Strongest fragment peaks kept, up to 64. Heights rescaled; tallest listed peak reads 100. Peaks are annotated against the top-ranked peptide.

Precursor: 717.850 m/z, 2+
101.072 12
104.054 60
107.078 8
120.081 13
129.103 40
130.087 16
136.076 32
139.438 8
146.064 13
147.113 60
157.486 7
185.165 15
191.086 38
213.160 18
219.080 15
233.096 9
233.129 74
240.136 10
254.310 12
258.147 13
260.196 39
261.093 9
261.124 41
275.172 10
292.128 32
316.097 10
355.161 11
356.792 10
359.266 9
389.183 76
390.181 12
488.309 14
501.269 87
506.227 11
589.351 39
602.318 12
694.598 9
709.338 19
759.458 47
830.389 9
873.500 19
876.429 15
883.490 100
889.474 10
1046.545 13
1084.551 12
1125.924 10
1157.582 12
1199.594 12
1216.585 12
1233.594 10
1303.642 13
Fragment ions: 147.113 y1 +K, 260.196 y2 +L, 359.266 y3 +V, 488.309 y4 +E, 589.351 y5 +T, 759.458 y7 +GL, 873.500 y8 +N, 1303.642 y12, 219.080 b2 +MS, 129.103 y1-H2O, 130.087 y1-NH3, 1084.551 y10-NH3, 1199.594 y11-NH3, 316.097 b3-H2O, 191.086 a2, 709.338 parent-NH3++, 104.054 M immonium
Leading candidate: MSDNNNGLTEVLK (confidence 0.99)
Molecular formula: C58H99N17O23S; Share of listed intensity explained: 38%; Backbone bonds with an ion: 9 of 12; Protein's organism: Homo sapiens; Neutral mass: 1433.685 Da; Residues whose order the peaks leave open: D3-N5, G7-L8

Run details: The sample material stems from Homo sapiens. Recorded for this sample: material: cells; extract: HLA class I bound peptides (immunoprecipitation); fraction: SCX fraction 1. Ions fragmented via HCD.